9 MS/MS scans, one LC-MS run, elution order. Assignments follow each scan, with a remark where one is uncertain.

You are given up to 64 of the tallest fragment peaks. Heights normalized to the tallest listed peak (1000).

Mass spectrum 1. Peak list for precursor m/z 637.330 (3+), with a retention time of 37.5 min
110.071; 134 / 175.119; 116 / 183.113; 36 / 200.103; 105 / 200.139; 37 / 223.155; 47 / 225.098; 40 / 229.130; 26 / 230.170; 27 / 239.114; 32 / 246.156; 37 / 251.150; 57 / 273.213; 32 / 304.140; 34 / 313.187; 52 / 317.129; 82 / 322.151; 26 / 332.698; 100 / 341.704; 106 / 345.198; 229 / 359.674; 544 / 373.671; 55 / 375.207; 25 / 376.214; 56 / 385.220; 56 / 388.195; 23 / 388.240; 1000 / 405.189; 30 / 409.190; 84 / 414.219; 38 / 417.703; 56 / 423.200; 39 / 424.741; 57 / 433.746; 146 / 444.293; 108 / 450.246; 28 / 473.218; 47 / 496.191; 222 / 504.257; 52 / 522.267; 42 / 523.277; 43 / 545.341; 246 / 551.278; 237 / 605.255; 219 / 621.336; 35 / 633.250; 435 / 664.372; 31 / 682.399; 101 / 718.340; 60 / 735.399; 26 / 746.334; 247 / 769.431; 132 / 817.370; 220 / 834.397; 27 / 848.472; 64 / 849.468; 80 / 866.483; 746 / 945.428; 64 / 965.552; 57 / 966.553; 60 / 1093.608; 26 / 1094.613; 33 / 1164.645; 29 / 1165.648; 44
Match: (+229.16)-DC(+47.98)HLAQVPSHTVVAR - good
Modifications: a TMT 6/10/11-plex tag on the N-terminus and trioxidation on C2
Monoisotopic mass: 1908.9679 Da
Backbone bonds with an ion: 13 of 14
Protein: Serotransferrin (TF, P02787)
Order taken from the database: none
Fragment matches: Imm-H at 110.071 | y1 at 175.119 | internal AQ at 200.103 | internal HL-CO at 223.155 | internal SH at 225.098 | y2-NH3 at 229.130 | tag ion at 230.170 | internal HT at 239.114 | y2 at 246.156 | internal HL at 251.150 | internal PSH-H2O at 304.140 | internal LAQ at 313.187 | b3^2 at 317.129 | internal PSH at 322.151 | y6-H2O^2 at 332.698 | y6^2 at 341.704 | b1 at 345.198 | b4^2 at 373.671 | y7-H2O^2 at 376.214 | y7^2 at 385.220 | b5^2 at 409.190 | internal PSHT at 423.200 | y8-H2O^2 at 424.741 | y8^2 at 433.746 | y4 at 444.293 | internal HLAQ at 450.246 | b6^2 at 473.218 | b2 at 496.191 | internal PSHTV at 522.267 | y5 at 545.341 | a3 at 605.255 | internal PSHTVV at 621.336 | b3 at 633.250 | y6 at 682.399 | a4 at 718.340 | b4 at 746.334 | y7 at 769.431 | b5 at 817.370 | y8-H2O at 848.472 | y8 at 866.483 | b6 at 945.428 | y9 at 965.552 | y9 M+1 at 966.553 | y10 at 1093.608 | y10 M+1 at 1094.613 | y11 at 1164.645

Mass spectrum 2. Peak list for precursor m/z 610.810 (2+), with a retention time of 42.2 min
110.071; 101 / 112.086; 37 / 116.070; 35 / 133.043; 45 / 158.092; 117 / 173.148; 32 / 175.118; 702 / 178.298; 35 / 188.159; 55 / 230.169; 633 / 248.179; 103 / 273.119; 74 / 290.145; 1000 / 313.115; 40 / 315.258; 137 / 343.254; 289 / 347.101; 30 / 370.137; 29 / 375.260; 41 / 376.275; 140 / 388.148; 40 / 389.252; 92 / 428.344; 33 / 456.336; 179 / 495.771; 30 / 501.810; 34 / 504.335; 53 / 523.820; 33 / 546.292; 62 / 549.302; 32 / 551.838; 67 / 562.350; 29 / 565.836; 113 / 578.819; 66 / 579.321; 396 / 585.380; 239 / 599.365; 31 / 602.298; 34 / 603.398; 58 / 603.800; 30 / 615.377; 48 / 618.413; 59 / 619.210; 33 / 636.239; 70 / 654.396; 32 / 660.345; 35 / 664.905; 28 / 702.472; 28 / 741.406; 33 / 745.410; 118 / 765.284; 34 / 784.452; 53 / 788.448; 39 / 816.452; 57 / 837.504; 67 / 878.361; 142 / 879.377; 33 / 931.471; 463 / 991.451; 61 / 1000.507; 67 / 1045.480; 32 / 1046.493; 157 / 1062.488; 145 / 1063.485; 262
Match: (+229.16)-LLEC(+57.02)ADDR - firm
Modifications: a TMT 6/10/11-plex tag on the N-terminus and carbamidomethylation on C4
Monoisotopic mass: 1219.6070 Da
Backbone bonds with an ion: 7 of 7
Order taken from the database: none
Fragment matches: Imm-R-NH3 at 112.086 | Imm-C(cam) at 133.043 | y1-NH3 at 158.092 | y1 at 175.118 | tag ion at 230.169 | y2-NH3 at 273.119 | y2 at 290.145 | a1 at 315.258 | b1 at 343.254 | internal C(+57.02)AD at 347.101 | y3-NH3 at 388.148 | a2 at 428.344 | b2 at 456.336 | b3 at 585.380 | prec-NH3^2 at 602.298 | y5-NH3 at 619.210 | y5 at 636.239 | b4 at 745.410 | y6 at 765.284 | a5 at 788.448 | b5 at 816.452 | y7 at 878.361 | b6 at 931.471 | b7 at 1046.493

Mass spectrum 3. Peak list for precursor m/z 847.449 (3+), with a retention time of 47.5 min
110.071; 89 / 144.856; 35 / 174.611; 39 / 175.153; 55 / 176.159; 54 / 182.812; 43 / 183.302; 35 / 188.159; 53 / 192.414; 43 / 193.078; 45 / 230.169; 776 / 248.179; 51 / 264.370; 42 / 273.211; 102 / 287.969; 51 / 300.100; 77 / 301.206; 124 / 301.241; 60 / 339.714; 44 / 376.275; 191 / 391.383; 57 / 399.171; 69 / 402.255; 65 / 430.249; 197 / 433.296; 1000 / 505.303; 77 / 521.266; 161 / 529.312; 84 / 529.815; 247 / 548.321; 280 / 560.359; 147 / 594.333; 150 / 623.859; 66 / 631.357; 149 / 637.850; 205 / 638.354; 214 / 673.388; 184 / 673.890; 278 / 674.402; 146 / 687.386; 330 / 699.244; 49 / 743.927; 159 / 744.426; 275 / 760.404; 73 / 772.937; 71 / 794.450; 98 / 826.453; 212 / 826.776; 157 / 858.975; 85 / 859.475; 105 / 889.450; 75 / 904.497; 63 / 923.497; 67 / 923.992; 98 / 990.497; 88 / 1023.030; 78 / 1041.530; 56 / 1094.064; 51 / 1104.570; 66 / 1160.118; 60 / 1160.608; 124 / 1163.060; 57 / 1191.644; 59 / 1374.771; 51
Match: (+229.16)-AEVGK(+229.16)DESVITEEM(+15.99)N(+0.98)GK(+229.16) - good
Modifications: a TMT 6/10/11-plex tag on the N-terminus, a TMT 6/10/11-plex tag on K5, oxidation on M14, deamidation on N15 and a TMT 6/10/11-plex tag on K17
Monoisotopic mass: 2539.3296 Da
Backbone bonds with an ion: 14 of 16
Protein: Band 4.1-like protein 2 (Epb41l2, O70318)
Order taken from the database: G4-D6
Fragment matches: tag ion at 230.169 | a1 at 273.211 | b1 at 301.206 | y1 at 376.275 | a2 at 402.255 | b2 at 430.249 | y2 at 433.296 | b3 at 529.312 | b6^2 at 529.815 | y3 at 548.321 | b7^2 at 594.333 | y4-CH4SO at 631.357 | b8^2 at 637.850 | b8^2 M+1 at 638.354 | b9^2 at 687.386 | b10^2 at 743.927 | b10^2 M+1 at 744.426 | y5-CH4SO at 760.404 | b11^2 at 794.450 | b12^2 at 858.975 | b12^2 M+1 at 859.475 | y6-CH4SO at 889.450 | b13^2 at 923.497 | b13^2 M+1 at 923.992 | y7-CH4SO at 990.497

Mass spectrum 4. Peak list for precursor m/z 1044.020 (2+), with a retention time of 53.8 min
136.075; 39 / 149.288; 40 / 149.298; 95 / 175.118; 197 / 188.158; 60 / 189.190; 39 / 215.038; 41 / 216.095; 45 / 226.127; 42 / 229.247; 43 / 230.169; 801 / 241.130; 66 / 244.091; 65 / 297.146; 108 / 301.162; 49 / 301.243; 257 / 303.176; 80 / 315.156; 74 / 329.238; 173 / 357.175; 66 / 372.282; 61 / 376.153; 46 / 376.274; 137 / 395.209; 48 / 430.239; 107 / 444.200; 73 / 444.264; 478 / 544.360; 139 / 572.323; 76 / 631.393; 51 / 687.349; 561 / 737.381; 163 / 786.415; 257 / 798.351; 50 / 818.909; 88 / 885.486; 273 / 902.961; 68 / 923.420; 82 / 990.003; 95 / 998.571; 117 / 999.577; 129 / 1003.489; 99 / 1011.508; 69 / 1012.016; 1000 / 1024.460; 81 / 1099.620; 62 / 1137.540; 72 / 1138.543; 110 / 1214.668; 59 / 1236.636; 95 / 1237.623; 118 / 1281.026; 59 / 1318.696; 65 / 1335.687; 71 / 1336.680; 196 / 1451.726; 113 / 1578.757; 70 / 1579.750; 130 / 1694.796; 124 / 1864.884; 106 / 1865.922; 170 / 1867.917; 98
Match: (+229.16)-VDQDVVITNSYETAM(+15.99)R selected as M+1 - firm
Modifications: a TMT 6/10/11-plex tag on the N-terminus and oxidation on M15
Monoisotopic mass: 2085.0251 Da
Backbone bonds with an ion: 9 of 15
Protein: Nipped-B-like protein (Nipbl, Q6KCD5)
Order taken from the database: N9-M15
Fragment matches: Imm-Y at 136.075 | y1 at 175.118 | tag ion at 230.169 | a1 at 301.243 | b1 at 329.238 | y4-CH4SO at 430.239 | b2 at 444.264 | b3 at 572.323 | b4 at 687.349 | b5 at 786.415 | b6 at 885.486 | y8-CH4SO at 923.420 | b7 at 998.571 | b7 M+1 at 999.577 | b8 at 1099.620 | y12-CH4SO at 1335.687 | y12-CH4SO M+1 at 1336.680

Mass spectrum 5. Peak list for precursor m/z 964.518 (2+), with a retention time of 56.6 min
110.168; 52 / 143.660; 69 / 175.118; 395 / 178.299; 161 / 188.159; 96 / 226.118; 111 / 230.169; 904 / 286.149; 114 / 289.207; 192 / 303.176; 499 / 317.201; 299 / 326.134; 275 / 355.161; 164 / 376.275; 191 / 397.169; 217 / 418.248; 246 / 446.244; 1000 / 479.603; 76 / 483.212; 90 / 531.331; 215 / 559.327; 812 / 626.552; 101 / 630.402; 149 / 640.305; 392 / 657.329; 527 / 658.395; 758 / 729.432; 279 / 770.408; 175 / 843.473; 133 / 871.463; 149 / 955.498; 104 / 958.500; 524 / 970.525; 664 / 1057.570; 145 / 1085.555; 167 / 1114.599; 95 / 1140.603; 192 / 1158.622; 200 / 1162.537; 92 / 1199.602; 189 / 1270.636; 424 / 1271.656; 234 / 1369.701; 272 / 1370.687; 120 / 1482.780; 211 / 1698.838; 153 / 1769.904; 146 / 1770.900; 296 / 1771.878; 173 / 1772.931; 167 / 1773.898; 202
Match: (+229.16)-SELVANN(+0.98)VTLPAGEQR - firm
Modifications: a TMT 6/10/11-plex tag on the N-terminus and deamidation on N7
Monoisotopic mass: 1927.0214 Da
Backbone bonds with an ion: 12 of 15
Order taken from the database: P11-E14
Fragment matches: y1 at 175.118 | internal PAG at 226.118 | tag ion at 230.169 | y2-NH3 at 286.149 | a1 at 289.207 | y2 at 303.176 | b1 at 317.201 | internal PAGE at 355.161 | a2 at 418.248 | b2 at 446.244 | a3 at 531.331 | b3 at 559.327 | a4 at 630.402 | y6-NH3 at 640.305 | y6 at 657.329 | b4 at 658.395 | b5 at 729.432 | y7 at 770.408 | b6 at 843.473 | y8 at 871.463 | b7 at 958.500 | y9 at 970.525 | b8 at 1057.570 | y10 at 1085.555 | b9-H2O at 1140.603 | b9 at 1158.622 | y11 at 1199.602 | y12 at 1270.636 | y13 at 1369.701 | y14 at 1482.780

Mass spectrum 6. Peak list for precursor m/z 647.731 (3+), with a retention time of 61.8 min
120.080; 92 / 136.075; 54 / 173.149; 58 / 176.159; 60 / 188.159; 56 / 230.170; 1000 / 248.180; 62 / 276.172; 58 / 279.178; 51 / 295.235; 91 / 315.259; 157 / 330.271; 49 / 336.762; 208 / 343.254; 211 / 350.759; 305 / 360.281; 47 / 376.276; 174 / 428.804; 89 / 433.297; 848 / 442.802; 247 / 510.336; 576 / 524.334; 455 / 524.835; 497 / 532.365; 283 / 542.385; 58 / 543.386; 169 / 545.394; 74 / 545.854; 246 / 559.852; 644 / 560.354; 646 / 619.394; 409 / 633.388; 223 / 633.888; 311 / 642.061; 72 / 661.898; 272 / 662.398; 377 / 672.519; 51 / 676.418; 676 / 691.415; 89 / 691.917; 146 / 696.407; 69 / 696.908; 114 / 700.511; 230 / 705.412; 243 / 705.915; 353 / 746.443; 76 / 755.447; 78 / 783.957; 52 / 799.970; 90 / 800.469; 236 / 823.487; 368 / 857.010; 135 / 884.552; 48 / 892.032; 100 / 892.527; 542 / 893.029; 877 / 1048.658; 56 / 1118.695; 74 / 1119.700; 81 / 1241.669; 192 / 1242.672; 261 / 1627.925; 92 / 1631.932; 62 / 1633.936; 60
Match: (+229.16)-LK(+229.16)PSYAFGSVGK(+229.16) - firm
Modifications: a TMT 6/10/11-plex tag on the N-terminus, a TMT 6/10/11-plex tag on K2 and a TMT 6/10/11-plex tag on K12
Monoisotopic mass: 1940.1704 Da
Backbone bonds with an ion: 10 of 11
Order taken from the database: P3-S4
Fragment matches: Imm-F at 120.080 | Imm-Y at 136.075 | tag ion at 230.170 | a1 at 315.259 | b1 at 343.254 | b2^2 at 350.759 | y1 at 376.276 | y2 at 433.297 | b4^2 at 442.802 | b5^2 at 524.334 | b5^2 M+1 at 524.835 | y3 at 532.365 | b6^2 at 559.852 | b6^2 M+1 at 560.354 | y4 at 619.394 | b7^2 at 633.388 | b7^2 M+1 at 633.888 | prec-NH3^3 at 642.061 | b8^2 at 661.898 | b8^2 M+1 at 662.398 | a2 at 672.519 | y5 at 676.418 | b9-H2O^2 at 696.407 | b9-H2O^2 M+1 at 696.908 | b2 at 700.511 | b9^2 at 705.412 | b9^2 M+1 at 705.915 | y11^2 at 799.970 | y6 at 823.487 | b6 at 1118.695 | b6 M+1 at 1119.700 | y10 at 1241.669 | y10 M+1 at 1242.672

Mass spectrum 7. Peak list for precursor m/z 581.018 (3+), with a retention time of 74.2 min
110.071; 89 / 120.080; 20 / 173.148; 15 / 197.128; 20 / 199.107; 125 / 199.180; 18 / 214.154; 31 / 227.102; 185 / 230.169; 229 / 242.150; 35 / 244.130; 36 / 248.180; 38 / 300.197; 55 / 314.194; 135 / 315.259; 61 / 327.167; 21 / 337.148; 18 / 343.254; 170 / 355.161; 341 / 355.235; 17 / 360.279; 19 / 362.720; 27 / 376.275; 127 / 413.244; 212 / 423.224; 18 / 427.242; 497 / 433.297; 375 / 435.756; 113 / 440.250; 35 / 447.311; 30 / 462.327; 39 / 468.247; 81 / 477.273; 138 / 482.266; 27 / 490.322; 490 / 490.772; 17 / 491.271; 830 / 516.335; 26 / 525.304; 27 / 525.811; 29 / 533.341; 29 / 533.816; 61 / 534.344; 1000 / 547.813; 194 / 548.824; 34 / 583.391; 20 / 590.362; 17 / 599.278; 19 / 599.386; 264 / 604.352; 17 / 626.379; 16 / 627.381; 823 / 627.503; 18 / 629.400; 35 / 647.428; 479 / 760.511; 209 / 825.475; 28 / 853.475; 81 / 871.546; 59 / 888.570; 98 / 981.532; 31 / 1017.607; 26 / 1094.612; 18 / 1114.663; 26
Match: (+229.16)-LFHPEQLITGK(+229.16) - fair; (+229.16)-IFHPEQLITGK(+229.16) - speculative
Mass alone cannot separate the I and L versions.
Fragment matches for the leading candidate: Imm-H at 110.071 | Imm-F at 120.080 | internal PE-CO at 199.107 | internal QL-CO at 214.154 | internal PE at 227.102 | tag ion at 230.169 | internal QL at 242.150 | b3^2 at 314.194 | a1 at 315.259 | internal PEQ-H2O at 337.148 | b1 at 343.254 | internal PEQ at 355.161 | internal QLI at 355.235 | b4^2 at 362.720 | y1 at 376.275 | b5^2 at 427.242 | y2 at 433.297 | a2 at 462.327 | internal PEQL at 468.247 | b6-H2O^2 at 482.266 | b2 at 490.322 | b6^2 at 491.271 | y3-H2O at 516.335 | y3 at 534.344 | b7^2 at 547.813 | a3 at 599.386 | b8^2 at 604.352 | b3 at 627.381 | y4 at 647.428 | y5 at 760.511 | a5 at 825.475 | b5 at 853.475 | y6-NH3 at 871.546 | y6 at 888.570 | b6 at 981.532 | y7 at 1017.607 | b7 at 1094.612 | y8 at 1114.663

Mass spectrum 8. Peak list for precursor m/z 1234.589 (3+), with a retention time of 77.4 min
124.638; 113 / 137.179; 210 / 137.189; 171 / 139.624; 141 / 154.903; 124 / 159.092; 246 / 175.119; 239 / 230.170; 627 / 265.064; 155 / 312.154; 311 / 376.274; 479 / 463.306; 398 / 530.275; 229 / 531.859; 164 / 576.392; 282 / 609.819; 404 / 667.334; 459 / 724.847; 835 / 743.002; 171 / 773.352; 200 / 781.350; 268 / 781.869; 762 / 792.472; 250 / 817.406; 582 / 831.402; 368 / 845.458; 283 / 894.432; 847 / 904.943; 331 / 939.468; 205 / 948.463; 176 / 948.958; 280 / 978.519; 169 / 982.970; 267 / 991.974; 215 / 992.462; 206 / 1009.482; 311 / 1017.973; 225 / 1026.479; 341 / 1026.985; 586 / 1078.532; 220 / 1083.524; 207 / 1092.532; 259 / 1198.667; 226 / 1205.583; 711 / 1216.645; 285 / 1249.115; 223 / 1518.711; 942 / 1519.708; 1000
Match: (+229.16)-NGEESK(+229.16)DDDNVFSSSLPSEPVDISTAMSER selected as M+1 - firm
Modifications: a TMT 6/10/11-plex tag on the N-terminus and a TMT 6/10/11-plex tag on K6
Monoisotopic mass: 3699.7463 Da
Backbone bonds with an ion: 14 of 29
Protein: Protein SON (Son, Q9QX47)
Order taken from the database: N1-E3, E4-D7, S15-L16, P17-E19, P20-D22, S24-E29
Fragment matches: y1 at 175.119 | tag ion at 230.170 | internal PVD at 312.154 | b3 at 530.275 | b7^2 at 609.819 | b8^2 at 667.334 | b9^2 at 724.847 | b10-NH3^2 at 773.352 | y7 at 781.350 | b10^2 at 781.869 | b11^2 at 831.402 | y8 at 894.432 | b12^2 at 904.943 | b13^2 at 948.463 | b13^2 M+1 at 948.958 | b14-H2O^2 at 982.970 | b14^2 at 991.974 | b15-H2O^2 at 1026.479 | b15-NH3^2 at 1026.985 | b16-NH3^2 at 1083.524 | y11 at 1205.583 | y14 at 1518.711 | y14 M+1 at 1519.708

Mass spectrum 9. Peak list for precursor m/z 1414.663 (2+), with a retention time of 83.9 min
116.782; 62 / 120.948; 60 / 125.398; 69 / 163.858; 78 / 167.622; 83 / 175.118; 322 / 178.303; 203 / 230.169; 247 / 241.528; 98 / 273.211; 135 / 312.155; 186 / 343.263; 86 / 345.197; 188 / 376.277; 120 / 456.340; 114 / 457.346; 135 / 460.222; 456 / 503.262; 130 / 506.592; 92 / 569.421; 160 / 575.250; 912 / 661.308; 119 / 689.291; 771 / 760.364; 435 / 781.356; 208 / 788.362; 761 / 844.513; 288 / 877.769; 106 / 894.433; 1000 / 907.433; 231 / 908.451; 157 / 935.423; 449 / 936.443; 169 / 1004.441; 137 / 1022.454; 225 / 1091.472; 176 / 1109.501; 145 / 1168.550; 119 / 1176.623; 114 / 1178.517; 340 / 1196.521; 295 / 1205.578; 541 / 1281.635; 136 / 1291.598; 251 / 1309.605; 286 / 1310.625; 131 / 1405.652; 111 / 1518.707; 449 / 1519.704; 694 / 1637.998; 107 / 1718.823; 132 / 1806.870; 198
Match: (+229.16)-DDDNVFSSSLPSEPVDISTAMSER selected as M+1 - firm
Modifications: a TMT 6/10/11-plex tag on the N-terminus
Monoisotopic mass: 2826.3068 Da
Backbone bonds with an ion: 14 of 23
Protein: Protein SON (Son, Q9QX47)
Order taken from the database: P11-E13, P14-D16, S18-E23
Fragment matches: y1 at 175.118 | tag ion at 230.169 | internal PVD at 312.155 | b1 at 345.197 | b2 at 460.222 | b3 at 575.250 | b4 at 689.291 | a5 at 760.364 | y7 at 781.356 | b5 at 788.362 | y8 at 894.433 | a6 at 907.433 | b6 at 935.423 | b7-H2O at 1004.441 | b7 at 1022.454 | b8-H2O at 1091.472 | b8 at 1109.501 | b9-H2O at 1178.517 | b9 at 1196.521 | y11 at 1205.578 | b10-H2O at 1291.598 | b10 at 1309.605 | prec-NH3^2 at 1405.652 | y14 at 1518.707 | y14 M+1 at 1519.704 | y16 at 1718.823

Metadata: Species listed for the study: Homo sapiens and Mus musculus. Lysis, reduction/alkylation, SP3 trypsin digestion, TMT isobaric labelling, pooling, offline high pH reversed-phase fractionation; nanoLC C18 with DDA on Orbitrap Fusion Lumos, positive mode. Sample conditions: method: TMT isobaric labelling, high pH reversed-phase fractionation, nanoLC-MS/MS DDA; fraction: fraction 7. Enzyme used for proteolysis: trypsin. Peptides were fragmented with HCD.